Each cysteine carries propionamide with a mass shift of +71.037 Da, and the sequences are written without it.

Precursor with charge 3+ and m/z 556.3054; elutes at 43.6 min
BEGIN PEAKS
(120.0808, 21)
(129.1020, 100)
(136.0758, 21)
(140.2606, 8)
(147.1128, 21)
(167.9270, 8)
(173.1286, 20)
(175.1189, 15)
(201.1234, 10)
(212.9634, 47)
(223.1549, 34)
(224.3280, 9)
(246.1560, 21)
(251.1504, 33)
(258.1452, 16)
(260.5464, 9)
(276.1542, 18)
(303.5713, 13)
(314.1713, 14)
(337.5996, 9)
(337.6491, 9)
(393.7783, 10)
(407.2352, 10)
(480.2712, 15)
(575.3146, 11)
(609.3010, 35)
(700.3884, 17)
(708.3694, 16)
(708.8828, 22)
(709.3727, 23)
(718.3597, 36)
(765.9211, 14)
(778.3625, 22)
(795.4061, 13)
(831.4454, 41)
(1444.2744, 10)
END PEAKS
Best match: HLGVSDVKIEAIEEK
Confidence in the match: 0.99
Mods: none; Precursor error: +0.4 ppm; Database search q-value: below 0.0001; Taxon: Bos taurus; Order taken from the database: H1-L2, G3-V4, S5-D6, E10-A11, I12-E13
Peak identities: y1-H2O 129.1020, y7 831.4454, y6 718.3597, b6 609.3010, a2 223.1549, b2 251.1504, y13++ 708.8828, y1 147.1128, y2 276.1542, y2-H2O 258.1452, b7 708.3694, y8++ 480.2712, int(IEA) 314.1713, b11++ 575.3146, b4 407.2352

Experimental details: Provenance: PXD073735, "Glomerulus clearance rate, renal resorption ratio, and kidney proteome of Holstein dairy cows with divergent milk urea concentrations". Derived from Bos taurus. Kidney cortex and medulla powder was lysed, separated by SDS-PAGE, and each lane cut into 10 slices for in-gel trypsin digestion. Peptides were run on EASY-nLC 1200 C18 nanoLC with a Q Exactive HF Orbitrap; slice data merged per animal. Conditions of this sample: strain: German Holstein; material: kidney cortex and medulla; medium: total mixed ration, 15% crude protein. The proteins underwent trypsin digestion. Instrument of acquisition: Q Exactive HF.